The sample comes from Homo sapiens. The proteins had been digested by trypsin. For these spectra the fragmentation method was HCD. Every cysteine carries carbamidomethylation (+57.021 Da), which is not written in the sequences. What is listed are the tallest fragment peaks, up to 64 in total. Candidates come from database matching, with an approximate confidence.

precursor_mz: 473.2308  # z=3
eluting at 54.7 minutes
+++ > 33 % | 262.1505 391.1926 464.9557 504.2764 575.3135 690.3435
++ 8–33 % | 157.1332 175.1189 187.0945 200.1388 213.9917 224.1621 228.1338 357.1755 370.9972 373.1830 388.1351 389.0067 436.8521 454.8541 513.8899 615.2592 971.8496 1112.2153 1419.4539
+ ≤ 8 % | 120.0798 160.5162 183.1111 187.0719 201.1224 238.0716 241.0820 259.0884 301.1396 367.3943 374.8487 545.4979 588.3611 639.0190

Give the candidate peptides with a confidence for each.
1) NLQ(+0.98)EEIDALESR, 95%

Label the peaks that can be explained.
y1 175.12, int DA 187.07, y3-H2O++ 187.09, a2 200.14, b2 228.13, y2 262.15, b3 357.18, y3-H2O 373.18, int Q(+0.98)EE 388.14, y3 391.19, y4 504.28, y5 575.31, b5 615.26, y6 690.34

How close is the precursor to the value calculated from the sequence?
The theoretical value, m/z 473.2317, yields a relative error of -1.9 ppm.

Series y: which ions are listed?
y1, y2, y3, y4, y5 and y6.

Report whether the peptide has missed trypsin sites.
None were missed.

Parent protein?
Prefoldin subunit 4 (PFDN4, Q9NQP4), residues 93 to 104.